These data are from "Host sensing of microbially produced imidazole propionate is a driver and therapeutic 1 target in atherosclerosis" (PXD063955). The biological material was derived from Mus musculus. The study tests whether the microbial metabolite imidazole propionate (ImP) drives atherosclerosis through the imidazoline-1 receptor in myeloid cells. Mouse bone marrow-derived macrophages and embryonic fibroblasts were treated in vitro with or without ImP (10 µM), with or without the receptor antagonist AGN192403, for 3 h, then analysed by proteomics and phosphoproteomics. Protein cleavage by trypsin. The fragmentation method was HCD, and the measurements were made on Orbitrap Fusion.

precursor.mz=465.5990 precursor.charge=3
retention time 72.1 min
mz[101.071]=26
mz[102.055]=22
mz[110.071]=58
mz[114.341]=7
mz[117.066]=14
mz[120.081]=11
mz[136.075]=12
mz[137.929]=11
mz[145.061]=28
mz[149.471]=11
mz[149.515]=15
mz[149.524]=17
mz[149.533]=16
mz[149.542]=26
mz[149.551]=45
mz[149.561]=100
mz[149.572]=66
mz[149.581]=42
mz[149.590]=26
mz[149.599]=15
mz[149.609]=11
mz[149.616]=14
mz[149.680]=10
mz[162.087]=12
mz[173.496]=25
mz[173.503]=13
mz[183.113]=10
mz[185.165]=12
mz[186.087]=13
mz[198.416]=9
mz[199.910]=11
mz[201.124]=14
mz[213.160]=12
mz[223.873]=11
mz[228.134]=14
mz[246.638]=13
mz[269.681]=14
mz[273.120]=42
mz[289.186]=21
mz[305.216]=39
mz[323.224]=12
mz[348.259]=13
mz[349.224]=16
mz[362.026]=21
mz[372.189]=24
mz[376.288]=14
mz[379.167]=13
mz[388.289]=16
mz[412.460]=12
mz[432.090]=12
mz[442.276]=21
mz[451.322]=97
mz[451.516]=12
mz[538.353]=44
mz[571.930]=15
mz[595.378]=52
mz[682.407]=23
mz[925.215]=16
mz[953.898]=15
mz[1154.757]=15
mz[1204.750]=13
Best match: SGQVLEVSGSK[TMTpro] - very strong, 99%
Backbone bonds with an ion: 7 of 10; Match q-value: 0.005; Measured neutral mass: 1393.775 Da; Order not shown by the fragments: S1-G2, L5-V7
Identified fragments:
101.07: Q immonium
102.06: E immonium
117.07: a2
145.06: b2
269.68: y2^2+
273.12: b3
289.19: y3-H2O^2+
305.22: tag ion
372.19: b4
451.32: y1
538.35: y2
595.38: y3
682.41: y4